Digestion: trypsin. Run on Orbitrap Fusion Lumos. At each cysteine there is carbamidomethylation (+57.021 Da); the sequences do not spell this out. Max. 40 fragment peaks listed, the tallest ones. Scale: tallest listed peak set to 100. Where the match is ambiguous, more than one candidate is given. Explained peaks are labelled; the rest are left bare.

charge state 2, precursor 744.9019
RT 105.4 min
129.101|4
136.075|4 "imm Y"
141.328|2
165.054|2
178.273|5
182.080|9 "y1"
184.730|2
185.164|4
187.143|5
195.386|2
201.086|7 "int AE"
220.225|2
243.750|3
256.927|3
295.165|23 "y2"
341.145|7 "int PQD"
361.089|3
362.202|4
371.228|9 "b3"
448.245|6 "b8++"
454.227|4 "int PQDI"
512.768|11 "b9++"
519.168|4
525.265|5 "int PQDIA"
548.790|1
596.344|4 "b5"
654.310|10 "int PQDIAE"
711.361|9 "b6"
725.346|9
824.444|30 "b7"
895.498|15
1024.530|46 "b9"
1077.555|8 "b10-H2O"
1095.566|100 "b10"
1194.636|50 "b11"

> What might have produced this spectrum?
- KLEPQDIAEAVLY	confident, 99%

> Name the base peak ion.
Peak m/z 1095.566 -> b10: the first 10 residues (KLEPQDIAEA), charge 1+.